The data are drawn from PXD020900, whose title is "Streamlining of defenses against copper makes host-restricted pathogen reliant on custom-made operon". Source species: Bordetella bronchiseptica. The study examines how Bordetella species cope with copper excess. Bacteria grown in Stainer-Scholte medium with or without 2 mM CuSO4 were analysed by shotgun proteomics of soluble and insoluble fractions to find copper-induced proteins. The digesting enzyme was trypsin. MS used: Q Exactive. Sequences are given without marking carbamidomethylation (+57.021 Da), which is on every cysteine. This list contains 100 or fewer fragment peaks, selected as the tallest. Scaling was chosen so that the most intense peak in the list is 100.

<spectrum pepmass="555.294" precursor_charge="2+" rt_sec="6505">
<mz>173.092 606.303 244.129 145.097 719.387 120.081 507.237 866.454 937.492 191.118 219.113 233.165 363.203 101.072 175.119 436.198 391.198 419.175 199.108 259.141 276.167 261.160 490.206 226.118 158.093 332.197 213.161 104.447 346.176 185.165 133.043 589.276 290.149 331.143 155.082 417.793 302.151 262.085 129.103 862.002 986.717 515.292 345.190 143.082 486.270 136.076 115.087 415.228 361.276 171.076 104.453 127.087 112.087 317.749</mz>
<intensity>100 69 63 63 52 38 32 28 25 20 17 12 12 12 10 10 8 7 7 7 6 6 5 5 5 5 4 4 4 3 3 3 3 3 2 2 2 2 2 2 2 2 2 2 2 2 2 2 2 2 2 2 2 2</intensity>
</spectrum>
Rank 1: TAAFIVACTR (near certain, 99%)
Modifications: only the fixed ones
Molecular formula: C48H80N14O14S
Theoretical neutral mass: 1108.5699 Da
Intensity explained: 92%
From protein: Glutamate dehydrogenase (gdhA, A0ABR4RHF3)
Residues: 408-417
Precursor neutral mass: 1108.573 Da
Interpreted peaks:
ion	m/z
imm. R-NH3	112.087
int. AA-CO	115.087
imm. F	120.081
imm. C(cam)	133.043
int. AA	143.082
a(2)	145.097
b(2)-H2O	155.082
y(1)-NH3	158.093
b(2)	173.092
y(1)	175.119
int. IV-CO	185.165
int. AF-CO	191.118
int. IV	213.161
int. AF	219.113
b(3)-H2O	226.118
int. FI-CO	233.165
b(3)	244.129
y(2)-NH3	259.141
int. FI	261.160
int. CT	262.085
y(2)	276.167
int. AAF	290.149
int. VAC	331.143
int. AFI	332.197
a(4)	363.203
b(4)	391.198
y(3)-NH3	419.175
y(3)	436.198
b(5)-H2O	486.270
y(4)-NH3	490.206
y(4)	507.237
y(5)-NH3	589.276
y(5)	606.303
y(6)	719.387
y(7)	866.454
y(8)	937.492